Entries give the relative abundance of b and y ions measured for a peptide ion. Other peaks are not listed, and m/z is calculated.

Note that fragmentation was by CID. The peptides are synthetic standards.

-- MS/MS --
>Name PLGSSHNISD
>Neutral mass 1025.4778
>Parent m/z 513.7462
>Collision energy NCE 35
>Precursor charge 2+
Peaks
211.144 26% [b2]
221.077 34% [y2]
268.166 4% [b3]
290.148 3% [b6^2]
334.161 6% [y3]
347.169 100% [b7^2]
355.198 4% [b4]
380.167 3% [y7^2]
403.711 82% [b8^2]
442.230 3% [b5]
447.227 89% [b9^2]
448.204 28% [y4]
465.220 3% [y9^2]
579.289 19% [b6]
585.263 5% [y5]
672.295 17% [y6]
693.331 24% [b7]
759.327 6% [y7]
806.416 61% [b8]
816.348 85% [y8]
893.448 5% [b9]
929.432 14% [y9]

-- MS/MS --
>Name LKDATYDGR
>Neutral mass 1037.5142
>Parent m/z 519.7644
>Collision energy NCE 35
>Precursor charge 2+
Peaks
232.140 25% [y2]
242.186 17% [b2]
347.167 3% [y3]
357.213 11% [b3]
428.250 4% [b4]
463.222 23% [y8^2]
510.231 35% [y4]
529.298 3% [b5]
611.278 15% [y5]
682.315 20% [y6]
692.361 2% [b6]
797.342 100% [y7]
807.388 37% [b7]

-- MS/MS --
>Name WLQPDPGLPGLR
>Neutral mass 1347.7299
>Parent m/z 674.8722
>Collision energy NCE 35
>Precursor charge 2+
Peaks
300.171 9% [b2]
428.229 29% [b3]
442.277 27% [y4]
525.282 23% [b4]
640.309 11% [b5]
709.436 32% [y7]
824.462 1% [y8]
907.467 12% [b8]
921.515 100% [y9]
1049.574 10% [y10]
1174.625 1% [b11]

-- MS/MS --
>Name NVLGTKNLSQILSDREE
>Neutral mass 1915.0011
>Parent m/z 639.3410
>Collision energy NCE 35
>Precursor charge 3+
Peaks
214.119 7% [b2]
277.103 3% [y2]
327.203 9% [b3]
374.677 4% [y6^2]
384.224 2% [b4]
420.751 2% [b8^2]
431.219 5% [y7^2]
433.204 33% [y3]
464.267 2% [b9^2]
485.272 3% [b5]
495.249 6% [y8^2]
528.296 40% [b10^2]
538.765 7% [y9^2]
548.231 42% [y4]
584.838 81% [b11^2]
595.307 5% [y10^2]
613.367 5% [b6]
635.263 13% [y5]
684.896 62% [b13^2]
716.376 3% [y12^2]
727.410 2% [b7]
742.409 8% [b14^2]
748.347 57% [y6]
766.899 7% [y13^2]
795.410 48% [y14^2]
820.460 39% [b15^2]
840.494 6% [b8]
851.952 100% [y15^2]
861.431 15% [y7]
884.981 71% [b16^2]
927.526 5% [b9]
989.490 3% [y8]
1055.584 13% [b10]
1076.522 1% [y9]
1168.668 5% [b11]

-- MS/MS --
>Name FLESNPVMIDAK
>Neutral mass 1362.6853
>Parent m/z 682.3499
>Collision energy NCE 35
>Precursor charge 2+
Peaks
218.150 5% [y2]
261.160 16% [b2]
333.177 22% [y3]
387.215 1% [y7^2]
390.202 11% [b3]
444.236 3% [y8^2]
446.261 18% [y4]
477.234 8% [b4]
552.274 5% [y10^2]
577.301 18% [y5]
591.277 28% [b5]
676.370 3% [y6]
773.423 100% [y7]
787.398 6% [b7]
887.466 22% [y8]
918.439 7% [b8]
974.498 41% [y9]
1031.523 16% [b9]
1103.540 67% [y10]
1146.550 9% [b10]
1216.624 1% [y11]
1217.587 3% [b11]

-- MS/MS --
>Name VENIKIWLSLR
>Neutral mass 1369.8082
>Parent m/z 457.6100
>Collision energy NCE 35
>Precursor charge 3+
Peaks
229.118 14% [b2]
288.203 1% [y2]
337.703 2% [y5^2]
343.161 3% [b3]
349.216 1% [b6^2]
375.235 9% [y3]
394.245 1% [y6^2]
442.255 4% [b7^2]
488.319 8% [y4]
514.834 7% [y8^2]
571.856 100% [y9^2]
584.340 1% [b5]
636.377 22% [y10^2]
674.398 3% [y5]
697.424 2% [b6]
787.482 2% [y6]
883.504 2% [b7]

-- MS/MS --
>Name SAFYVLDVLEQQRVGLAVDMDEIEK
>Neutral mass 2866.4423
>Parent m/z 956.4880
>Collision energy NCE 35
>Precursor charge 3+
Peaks
306.145 4% [b3]
382.678 3% [y6^2]
389.239 7% [y3]
440.192 3% [y7^2]
469.208 9% [b4]
489.726 3% [y8^2]
518.282 9% [y4]
525.245 4% [y9^2]
568.277 14% [b5]
581.787 4% [y10^2]
610.297 7% [y11^2]
633.309 11% [y5]
659.832 5% [y12^2]
681.361 14% [b6]
737.882 47% [y13^2]
764.349 24% [y6]
775.404 81% [b13^2]
796.388 19% [b7]
801.911 32% [y14^2]
824.938 23% [b14^2]
853.449 53% [b15^2]
865.941 51% [y15^2]
879.376 100% [y7]
895.456 31% [b8]
909.991 69% [b16^2]
930.462 97% [y16^2]
945.510 50% [b17^2]
978.445 61% [y8]
987.004 55% [y17^2]
995.044 24% [b18^2]
1008.540 31% [b9]
1036.538 20% [y18^2]
1049.482 68% [y9]
1052.557 18% [b19^2]
1094.052 72% [y19^2]
1118.078 16% [b20^2]
1137.583 22% [b10]
1150.594 81% [y20^2]
1162.566 18% [y10]
1175.591 14% [b21^2]
1200.128 30% [y21^2]
1219.588 64% [y11]
1240.112 12% [b22^2]
1265.641 12% [b11]
1281.660 27% [y22^2]
1296.654 22% [b23^2]
1318.656 26% [y12]
1361.176 7% [b24^2]
1390.712 3% [y24^2]
1393.700 15% [b12]
1474.757 3% [y13]
1549.801 4% [b13]
1648.869 3% [b14]

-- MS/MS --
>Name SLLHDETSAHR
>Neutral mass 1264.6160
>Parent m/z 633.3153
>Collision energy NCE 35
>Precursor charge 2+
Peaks
201.123 3% [b2]
286.151 2% [y5^2]
312.178 3% [y2]
348.172 1% [b6^2]
383.215 4% [y3]
451.266 13% [b4]
470.247 9% [y4]
476.715 100% [y8^2]
533.257 61% [y9^2]
546.259 6% [b10^2]
566.293 25% [b5]
571.295 16% [y5]
589.799 4% [y10^2]
695.336 8% [b6]
700.337 29% [y6]
796.384 4% [b7]
815.364 65% [y7]
883.416 1% [b8]
952.423 28% [y8]
954.453 4% [b9]
1065.507 5% [y9]
1091.512 11% [b10]

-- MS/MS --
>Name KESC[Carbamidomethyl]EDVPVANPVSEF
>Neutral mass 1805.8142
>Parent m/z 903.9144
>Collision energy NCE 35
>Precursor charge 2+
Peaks
382.161 3% [y3]
578.282 28% [y5]
634.250 1% [b5]
663.803 2% [b12^2]
692.325 11% [y6]
713.338 3% [b13^2]
749.277 6% [b6]
756.854 3% [b14^2]
763.362 8% [y7]
821.375 12% [b15^2]
848.345 100% [b7]
862.430 1% [y8]
945.398 2% [b8]
959.483 91% [y9]
1044.467 14% [b9]
1058.552 4% [y10]
1115.504 16% [b10]
1173.579 1% [y11]
1229.547 31% [b11]
1425.668 7% [b13]
1512.700 2% [b14]

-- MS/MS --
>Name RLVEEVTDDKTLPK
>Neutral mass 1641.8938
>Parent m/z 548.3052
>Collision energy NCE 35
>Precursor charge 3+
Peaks
244.166 30% [y2]
270.192 2% [b2]
293.700 12% [y5^2]
314.177 2% [b5^2]
351.213 21% [y6^2]
357.250 5% [y3]
363.711 2% [b6^2]
369.261 10% [b3]
408.727 10% [y7^2]
414.235 12% [b7^2]
458.297 17% [y4]
459.251 49% [y8^2]
498.303 24% [b4]
508.785 28% [y9^2]
529.262 4% [b9^2]
573.306 13% [y10^2]
586.392 8% [y5]
593.309 2% [b10^2]
627.346 100% [b5]
643.833 14% [b11^2]
687.362 2% [y12^2]
700.375 43% [b12^2]
701.419 21% [y6]
726.414 63% [b6]
743.904 3% [y13^2]
748.901 9% [b13^2]
816.446 31% [y7]
827.462 13% [b7]
917.494 35% [y8]
942.489 23% [b8]
1016.562 3% [y9]
1057.516 16% [b9]
1185.611 2% [b10]

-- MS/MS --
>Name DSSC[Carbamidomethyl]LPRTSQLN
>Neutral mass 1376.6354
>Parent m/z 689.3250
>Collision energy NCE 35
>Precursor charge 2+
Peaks
246.145 6% [y2]
374.203 2% [y3]
450.129 4% [b4]
461.235 2% [y4]
544.779 16% [y9^2]
562.283 5% [y5]
563.213 24% [b5]
566.756 14% [b10^2]
588.296 11% [y10^2]
623.298 68% [b11^2]
631.812 6% [y11^2]
660.266 6% [b6]
718.384 4% [y6]
815.437 100% [y7]
816.367 15% [b7]
917.415 8% [b8]
928.521 14% [y8]
1004.447 7% [b9]
1088.552 3% [y9]
1132.505 22% [b10]
1245.589 7% [b11]

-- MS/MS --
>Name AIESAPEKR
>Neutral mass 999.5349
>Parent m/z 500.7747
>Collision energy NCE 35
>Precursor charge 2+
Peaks
175.119 17% [y1]
185.128 24% [b2]
265.158 2% [y4^2]
300.677 2% [y5^2]
303.214 57% [y2]
314.171 14% [b3]
344.193 7% [y6^2]
401.203 19% [b4]
408.714 57% [y7^2]
413.719 2% [b8^2]
432.257 12% [y3]
465.256 36% [y8^2]
472.240 50% [b5]
529.309 100% [y4]
569.293 7% [b6]
600.346 19% [y5]
687.378 62% [y6]
698.336 14% [b7]
816.421 62% [y7]
826.430 7% [b8]

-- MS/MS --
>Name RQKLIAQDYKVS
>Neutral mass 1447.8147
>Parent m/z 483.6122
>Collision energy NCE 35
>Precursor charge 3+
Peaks
205.118 11% [y2]
263.677 11% [b4^2]
285.167 14% [b2]
306.155 36% [y5^2]
320.219 19% [b5^2]
333.213 8% [y3]
355.737 8% [b6^2]
370.185 8% [y6^2]
405.703 8% [y7^2]
413.262 19% [b3]
419.767 11% [b7^2]
462.245 11% [y8^2]
477.280 17% [b8^2]
496.277 19% [y4]
526.346 14% [b4]
558.812 33% [b9^2]
611.304 19% [y5]
622.859 100% [b10^2]
639.430 22% [b5]
646.864 3% [y11^2]
672.393 31% [b11^2]
710.467 8% [b6]
739.362 11% [y6]
810.399 17% [y7]
838.526 3% [b7]
953.553 6% [b8]
1116.616 6% [b9]